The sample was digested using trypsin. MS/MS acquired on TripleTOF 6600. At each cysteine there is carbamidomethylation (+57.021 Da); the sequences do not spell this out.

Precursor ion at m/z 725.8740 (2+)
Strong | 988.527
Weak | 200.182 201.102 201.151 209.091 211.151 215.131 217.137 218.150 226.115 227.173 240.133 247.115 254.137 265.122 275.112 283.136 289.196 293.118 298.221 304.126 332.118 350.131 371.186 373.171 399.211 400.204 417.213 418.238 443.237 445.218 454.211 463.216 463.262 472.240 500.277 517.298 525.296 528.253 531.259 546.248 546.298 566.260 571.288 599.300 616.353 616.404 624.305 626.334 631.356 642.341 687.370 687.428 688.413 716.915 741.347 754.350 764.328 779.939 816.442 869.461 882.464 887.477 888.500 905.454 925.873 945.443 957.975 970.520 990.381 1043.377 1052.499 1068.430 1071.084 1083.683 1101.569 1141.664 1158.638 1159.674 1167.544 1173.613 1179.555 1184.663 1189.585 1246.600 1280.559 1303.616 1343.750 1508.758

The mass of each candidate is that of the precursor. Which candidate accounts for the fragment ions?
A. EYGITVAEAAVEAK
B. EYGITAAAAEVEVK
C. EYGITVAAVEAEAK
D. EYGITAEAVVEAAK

D
The counts of b and y ions that match are 8 for A, 7 for B, 8 for C and 13 for D.

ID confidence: 99%
Peaks accounted for:
988.527: y10
418.238: y4
265.122: a2
1158.638: y12
275.112: b2-H2O
546.248: b5-H2O
517.298: y5
816.442: y8
887.477: y9
350.131: b3
616.353: y6
289.196: y3
970.520: y10-H2O
332.118: b3-H2O
463.216: b4
869.461: y9-H2O
373.171: TAEA internal
764.328: b7
371.186: AEAV internal
400.204: y4-H2O
571.288: y12-NH3++
500.277: y5-NH3
293.118: b2
445.218: b4-H2O
218.150: y2